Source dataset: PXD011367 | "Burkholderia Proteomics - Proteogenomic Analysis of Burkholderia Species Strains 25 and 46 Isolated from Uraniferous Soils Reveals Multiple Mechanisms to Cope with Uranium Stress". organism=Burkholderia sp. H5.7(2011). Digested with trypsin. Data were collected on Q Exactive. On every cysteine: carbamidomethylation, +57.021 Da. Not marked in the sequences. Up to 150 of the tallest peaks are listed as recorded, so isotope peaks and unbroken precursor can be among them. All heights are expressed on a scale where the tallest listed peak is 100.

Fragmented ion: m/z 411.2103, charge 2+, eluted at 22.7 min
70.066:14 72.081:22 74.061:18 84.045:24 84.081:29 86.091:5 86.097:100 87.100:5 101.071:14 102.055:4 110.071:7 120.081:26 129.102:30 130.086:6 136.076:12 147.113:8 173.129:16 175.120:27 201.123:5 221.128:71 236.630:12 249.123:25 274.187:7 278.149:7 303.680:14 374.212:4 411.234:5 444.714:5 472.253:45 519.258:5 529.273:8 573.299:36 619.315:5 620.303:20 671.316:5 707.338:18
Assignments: 175.12 [y1 +R]; 472.25 [y4 +PAE]; 236.63 [y4++]; 573.30 [y5 +T]; 249.12 [b2 +TF]; 278.15 [y5-H2O++]; 74.06 [a1]; 221.13 [a2]; 70.07 [immonium P]; 84.05 [immonium E-H2O]; 102.06 [immonium E]; 120.08 [immonium F]
Best hit: TFTPAER
ID confidence: strong, 85%
Chemical formula: C36H56N10O12
Explained intensity: 47%
Bond coverage: 3 of 6
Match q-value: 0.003
Observed mass: 820.406 Da
Order not shown by the fragments: T1-F2, P4-E6